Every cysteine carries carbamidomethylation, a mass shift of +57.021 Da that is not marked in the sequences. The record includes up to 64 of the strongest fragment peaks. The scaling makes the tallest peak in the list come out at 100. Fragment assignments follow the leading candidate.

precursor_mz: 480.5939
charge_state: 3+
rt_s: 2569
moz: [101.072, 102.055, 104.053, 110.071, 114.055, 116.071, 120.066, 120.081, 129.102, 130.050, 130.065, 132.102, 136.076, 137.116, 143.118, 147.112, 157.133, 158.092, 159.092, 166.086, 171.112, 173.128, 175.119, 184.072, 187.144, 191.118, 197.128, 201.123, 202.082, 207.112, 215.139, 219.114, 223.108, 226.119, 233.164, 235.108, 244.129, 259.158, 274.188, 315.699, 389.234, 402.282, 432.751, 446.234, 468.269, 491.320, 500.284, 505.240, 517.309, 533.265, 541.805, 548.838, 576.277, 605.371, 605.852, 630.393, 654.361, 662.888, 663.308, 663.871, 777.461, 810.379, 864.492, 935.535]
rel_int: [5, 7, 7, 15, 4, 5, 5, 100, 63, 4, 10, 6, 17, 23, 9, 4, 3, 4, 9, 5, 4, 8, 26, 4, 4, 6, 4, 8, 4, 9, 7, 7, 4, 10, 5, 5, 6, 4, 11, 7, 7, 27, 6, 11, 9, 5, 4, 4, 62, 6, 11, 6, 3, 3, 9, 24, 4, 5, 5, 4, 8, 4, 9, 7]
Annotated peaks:
mz,ion
175.119,y1 +R
274.188,y2 +V
402.282,y3 +K
517.309,y4 +D
259.158,y4^2
630.393,y5 +I
315.699,y5^2
777.461,y6 +F
389.234,y6^2
864.492,y7 +S
432.751,y7^2
935.535,y8 +A
468.269,y8^2
541.805,y9^2 +F
605.852,y10^2 +K
505.240,b4
576.277,b5 +A
663.308,b6 +S
810.379,b7 +F
158.092,y1-17
500.284,y4-17
654.361,y11-17^2
202.082,a2
191.118,FA-28 internal
207.112,SF-28 internal
219.114,FA internal
235.108,SF internal
244.129,DK internal
120.081,imm(F)
Rank 1: N(+0.98)NKFASFIDKVR [55%]; or NN(+0.98)KFASFIDKVR [45%]
Localization is not certain.
Measured neutral mass: 1438.760 Da

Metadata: Taxonomy: Homo sapiens. Experimental condition: strain: MCF-7; material: cell lysate; method: SILAC, Q Exactive; silac pair: MCF-7 vs MCF-7 control. Fragmentation by HCD.